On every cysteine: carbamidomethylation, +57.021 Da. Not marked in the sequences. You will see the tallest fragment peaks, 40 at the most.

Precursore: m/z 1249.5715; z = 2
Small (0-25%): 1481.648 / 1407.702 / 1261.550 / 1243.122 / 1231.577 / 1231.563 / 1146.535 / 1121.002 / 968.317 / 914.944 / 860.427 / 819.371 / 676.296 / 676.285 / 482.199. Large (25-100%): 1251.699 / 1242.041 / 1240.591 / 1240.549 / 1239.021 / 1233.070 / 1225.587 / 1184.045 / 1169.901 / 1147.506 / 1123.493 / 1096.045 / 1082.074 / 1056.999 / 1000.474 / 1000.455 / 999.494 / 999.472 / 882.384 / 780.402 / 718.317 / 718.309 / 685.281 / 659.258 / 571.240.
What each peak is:
  676.29 y5
  1000.47 y8
  1147.51 y9
  1261.55 y10
  999.47 y16^2
  571.24 b5
  718.32 b6
  1123.49 b9
  659.26 y5-NH3
  482.20 b4-H2O
  1240.55 prec-NH3^2
Peptide: EQQNAFYEILNM(+15.99)PNLN(+0.98)EEQR with an M+1 precursor (confidence 60%)

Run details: The sample was obtained from Candidatus Lokiarchaeum ossiferum. Protease for the digest: trypsin. Recorded on timsTOF HT.